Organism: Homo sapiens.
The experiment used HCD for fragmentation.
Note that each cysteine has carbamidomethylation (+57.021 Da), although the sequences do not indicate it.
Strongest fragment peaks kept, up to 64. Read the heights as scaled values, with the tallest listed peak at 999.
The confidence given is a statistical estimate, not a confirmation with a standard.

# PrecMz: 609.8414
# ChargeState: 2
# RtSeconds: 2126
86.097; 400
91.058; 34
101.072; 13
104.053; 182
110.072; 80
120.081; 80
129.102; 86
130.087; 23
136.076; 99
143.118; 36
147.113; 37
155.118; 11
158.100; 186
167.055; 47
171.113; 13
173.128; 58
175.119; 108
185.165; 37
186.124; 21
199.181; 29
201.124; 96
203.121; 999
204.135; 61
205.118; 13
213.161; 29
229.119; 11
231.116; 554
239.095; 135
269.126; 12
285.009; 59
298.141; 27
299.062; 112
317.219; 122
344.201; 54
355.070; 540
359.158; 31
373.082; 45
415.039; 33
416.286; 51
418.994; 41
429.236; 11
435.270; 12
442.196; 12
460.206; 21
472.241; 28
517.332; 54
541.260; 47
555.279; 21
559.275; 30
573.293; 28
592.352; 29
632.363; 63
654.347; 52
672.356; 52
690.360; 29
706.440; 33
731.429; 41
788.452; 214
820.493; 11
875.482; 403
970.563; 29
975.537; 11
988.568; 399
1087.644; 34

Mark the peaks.
  86.097 immonium L/I
  104.053 immonium M
  129.102 y1-H2O
  130.087 y1-NH3
  143.118 internal LG-CO
  147.113 y1
  171.113 internal LG
  173.128 internal LS-CO
  185.165 internal VL-CO
  186.124 y2-H2O
  201.124 internal LS
  203.121 a2
  204.135 y2
  213.161 internal VL
  231.116 b2
  317.219 y3
  344.201 b3
  359.158 internal SGVD
  416.286 y4
  429.236 y9-H2O^2
  517.332 y5
  632.363 y6
  731.429 y7
  788.452 y8
  875.482 y9
  970.563 y10-H2O
  988.568 y10
  1087.644 y11

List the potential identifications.
MVLSGVDTVLGK
Reliability: very strong
Next best: none

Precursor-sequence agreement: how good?
Error -0.6 ppm vs. calculated m/z 609.8418.

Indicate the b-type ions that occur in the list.
b2 and b3.